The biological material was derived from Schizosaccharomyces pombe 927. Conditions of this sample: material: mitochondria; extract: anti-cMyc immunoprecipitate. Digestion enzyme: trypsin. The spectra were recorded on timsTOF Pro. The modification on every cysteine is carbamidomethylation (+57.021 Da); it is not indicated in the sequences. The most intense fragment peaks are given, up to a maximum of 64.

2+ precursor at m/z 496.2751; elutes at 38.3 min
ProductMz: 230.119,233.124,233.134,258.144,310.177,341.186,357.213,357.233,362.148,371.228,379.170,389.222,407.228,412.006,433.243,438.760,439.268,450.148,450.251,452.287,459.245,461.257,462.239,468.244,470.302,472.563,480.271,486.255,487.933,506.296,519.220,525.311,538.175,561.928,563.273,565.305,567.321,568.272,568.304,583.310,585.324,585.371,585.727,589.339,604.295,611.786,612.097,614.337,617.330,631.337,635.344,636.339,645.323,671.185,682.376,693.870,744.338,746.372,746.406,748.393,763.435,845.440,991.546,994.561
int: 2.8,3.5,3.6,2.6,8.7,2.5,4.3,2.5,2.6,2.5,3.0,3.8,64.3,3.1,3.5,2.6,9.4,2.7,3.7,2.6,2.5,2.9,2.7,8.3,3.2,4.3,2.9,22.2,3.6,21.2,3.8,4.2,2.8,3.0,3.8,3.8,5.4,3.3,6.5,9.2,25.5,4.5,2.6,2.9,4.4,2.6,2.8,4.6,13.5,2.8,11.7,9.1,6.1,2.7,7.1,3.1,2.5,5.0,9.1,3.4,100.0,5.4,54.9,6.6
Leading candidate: DIKEVPYK
Conf.: 99%
Bond coverage: 7 of 7 | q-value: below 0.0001 | From protein: Iron-sulfur cluster biogenesis chaperone, mitochondrial (ssc1, P22774) | Protein positions: 133-140 | Organism: Schizosaccharomyces pombe
Peak assignments:
- 258.144: internal-KE
- 310.177: y_2
- 357.213: b_3
- 371.228: internal-IKE
- 407.228: y_3
- 438.760: y_7 2+
- 468.244: b_4-H2O
- 486.255: b_4
- 506.296: y_4
- 585.324: b_5
- 617.330: y_5-H2O
- 635.344: y_5
- 682.376: b_6
- 746.406: y_6-NH3
- 763.435: y_6
- 845.440: b_7
- 991.546: parent